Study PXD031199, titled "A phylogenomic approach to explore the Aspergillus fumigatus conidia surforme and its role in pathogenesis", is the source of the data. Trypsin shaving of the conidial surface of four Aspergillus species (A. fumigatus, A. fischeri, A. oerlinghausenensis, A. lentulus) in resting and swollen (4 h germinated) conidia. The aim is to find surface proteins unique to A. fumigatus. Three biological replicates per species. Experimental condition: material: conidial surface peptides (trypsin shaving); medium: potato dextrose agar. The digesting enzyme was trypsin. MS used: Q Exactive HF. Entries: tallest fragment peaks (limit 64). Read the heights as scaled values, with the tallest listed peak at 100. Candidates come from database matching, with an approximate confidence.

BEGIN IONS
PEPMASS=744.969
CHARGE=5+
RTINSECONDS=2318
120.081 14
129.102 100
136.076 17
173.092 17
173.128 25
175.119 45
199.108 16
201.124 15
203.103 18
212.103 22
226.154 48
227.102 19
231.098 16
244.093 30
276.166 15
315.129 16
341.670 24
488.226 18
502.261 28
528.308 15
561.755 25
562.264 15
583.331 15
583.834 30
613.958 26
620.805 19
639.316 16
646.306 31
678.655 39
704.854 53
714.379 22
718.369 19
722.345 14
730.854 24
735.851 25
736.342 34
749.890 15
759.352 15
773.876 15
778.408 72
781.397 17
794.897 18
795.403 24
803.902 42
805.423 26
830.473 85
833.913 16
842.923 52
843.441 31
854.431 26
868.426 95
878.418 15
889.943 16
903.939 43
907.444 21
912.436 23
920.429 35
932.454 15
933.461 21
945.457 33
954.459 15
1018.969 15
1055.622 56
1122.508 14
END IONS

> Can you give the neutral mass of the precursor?
3719.809 Da = 5 × (m/z − 1.00728).

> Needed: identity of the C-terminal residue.
Arginine (R).

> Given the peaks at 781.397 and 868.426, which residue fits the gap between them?
It works out to 87.029, which fits serine (S) (residue mass 87.032).

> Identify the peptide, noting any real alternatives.
  AMREPPVSESRPAPTEATEEGAEDQPKPTSLKER: very high

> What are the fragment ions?
int AT at 173.09; int SL-CO at 173.13; y1 at 175.12; int PT at 199.11; int SL at 201.12; int TE-CO at 203.10; int PK at 226.15; int EP at 227.10; int TE at 231.10; int DQ at 244.09; b6(2+) at 341.67; b4 at 488.23; y9(2+) at 528.31; y10-H2O(2+) at 583.33; y10-NH3(2+) at 583.83; b11(2+) at 620.81; b13(2+) at 704.85; y12(2+) at 714.38; y13(2+) at 749.89; y14(2+) at 778.41; b7 at 781.40; b15-H2O(2+) at 794.90; y22(3+) at 795.40; b15(2+) at 803.90; y7 at 830.47; y15-H2O(2+) at 833.91; y15(2+) at 842.92; b8 at 868.43; b17(2+) at 903.94; y16(2+) at 907.44; b18-H2O(2+) at 945.46; b18(2+) at 954.46; b19(2+) at 1018.97; y9 at 1055.62

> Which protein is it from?
SH3 domain-containing protein (CNMCM8927_003368, A0AAN6BTM3, Aspergillus lentulus), residues 259 to 292 (not unique: other genes encoding it, 3).

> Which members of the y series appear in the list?
y1, y7, y9, y12, y13, y14, y15, y16 and y22.

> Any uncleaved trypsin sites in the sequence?
Yes, 2; the enzyme did not cut after R3 and K32.